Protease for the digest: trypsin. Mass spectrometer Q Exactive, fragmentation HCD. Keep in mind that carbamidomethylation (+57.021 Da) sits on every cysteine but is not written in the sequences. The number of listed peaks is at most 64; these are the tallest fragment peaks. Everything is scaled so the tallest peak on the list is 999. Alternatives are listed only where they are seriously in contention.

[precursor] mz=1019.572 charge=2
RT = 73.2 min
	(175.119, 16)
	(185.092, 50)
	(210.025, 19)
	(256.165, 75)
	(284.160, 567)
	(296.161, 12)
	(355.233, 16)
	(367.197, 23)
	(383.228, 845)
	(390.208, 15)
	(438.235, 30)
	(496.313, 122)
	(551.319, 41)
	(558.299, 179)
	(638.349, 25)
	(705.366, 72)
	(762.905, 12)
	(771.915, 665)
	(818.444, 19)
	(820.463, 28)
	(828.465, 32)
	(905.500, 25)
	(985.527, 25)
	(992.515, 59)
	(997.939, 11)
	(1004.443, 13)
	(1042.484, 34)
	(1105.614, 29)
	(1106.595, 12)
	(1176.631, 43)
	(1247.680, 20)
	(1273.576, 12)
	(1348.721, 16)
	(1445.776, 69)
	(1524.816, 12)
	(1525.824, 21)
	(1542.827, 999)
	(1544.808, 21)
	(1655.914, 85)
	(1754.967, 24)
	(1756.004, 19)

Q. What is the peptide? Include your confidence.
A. (+42.01)-AAVVLPPTAALSSLFPASQR (confident, 99%)

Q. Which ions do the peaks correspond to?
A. 175.119 = y1; 185.092 = b2; 256.165 = a3; 284.160 = b3; 296.161 = internal PPT; 355.233 = a4; 367.197 = internal PPTA; 383.228 = b4; 390.208 = y3; 438.235 = internal PPTAA; 496.313 = b5; 551.319 = internal PPTAAL; 558.299 = y5; 705.366 = y6; 762.905 = y15-H2O++; 771.915 = y15++; 818.444 = y7; 828.465 = y16++; 992.515 = y9; 1176.631 = y11; 1247.680 = y12; 1348.721 = y13; 1445.776 = y14; 1524.816 = y15-H2O; 1525.824 = y15-H2O 13C; 1542.827 = y15; 1655.914 = y16; 1754.967 = y17